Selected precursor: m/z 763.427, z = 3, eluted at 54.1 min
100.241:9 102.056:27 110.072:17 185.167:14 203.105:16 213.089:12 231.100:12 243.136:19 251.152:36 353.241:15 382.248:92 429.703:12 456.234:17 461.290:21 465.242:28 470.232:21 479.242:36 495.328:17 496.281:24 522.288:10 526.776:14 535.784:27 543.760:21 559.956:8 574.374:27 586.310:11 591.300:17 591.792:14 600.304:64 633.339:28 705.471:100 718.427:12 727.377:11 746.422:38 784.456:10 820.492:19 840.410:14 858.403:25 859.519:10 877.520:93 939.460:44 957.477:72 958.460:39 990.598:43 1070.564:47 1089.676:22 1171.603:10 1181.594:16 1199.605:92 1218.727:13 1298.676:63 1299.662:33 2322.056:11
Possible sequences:
1. ETELDRNVIEVIGDPLIHLL	99%
Modifications: none
Share of listed intensity explained: 78%
Measured neutral mass: 2287.259 Da
Termini: one end was not made by the enzyme
Fragment ions:
  102.056 a1+
  110.072 immonium H
  203.105 a2+
  213.089 b2-H2O+
  231.100 b2+
  243.136 internal EL
  251.152 internal IH
  353.241 y6++
  382.248 y3+
  429.703 b7++
  461.290 internal PLIH
  470.232 b8-H2O++
  479.242 b8++
  495.328 y4+
  526.776 b9-H2O++
  535.784 b9++
  574.374 internal PLIHL
  591.300 b10-H2O++
  591.792 b10-NH3++
  600.304 b10++
  705.471 y6+
  820.492 y7+
  858.403 b7+
  859.519 y8-H2O+
  877.520 y8+
  939.460 b8-H2O+
  957.477 b8+
  990.598 y9+
  1070.564 b9+
  1089.676 y10+
  1171.603 a10+
  1181.594 b10-H2O+
  1199.605 b10+
  1218.727 y11+
  1298.676 b11+

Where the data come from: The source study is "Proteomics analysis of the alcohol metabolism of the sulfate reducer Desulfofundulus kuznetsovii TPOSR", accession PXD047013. Source species: Desulfofundulus sp. TPOSR. Sample details: strain: TPOSR (DSM 110707); genome: GCF_011393055.1; material: cells; treatment: methanol (20 mM) as electron donor; time: mid-exponential phase. The proteins had been digested by trypsin. The spectra come from Orbitrap Exploris 480, and fragmentation was by HCD.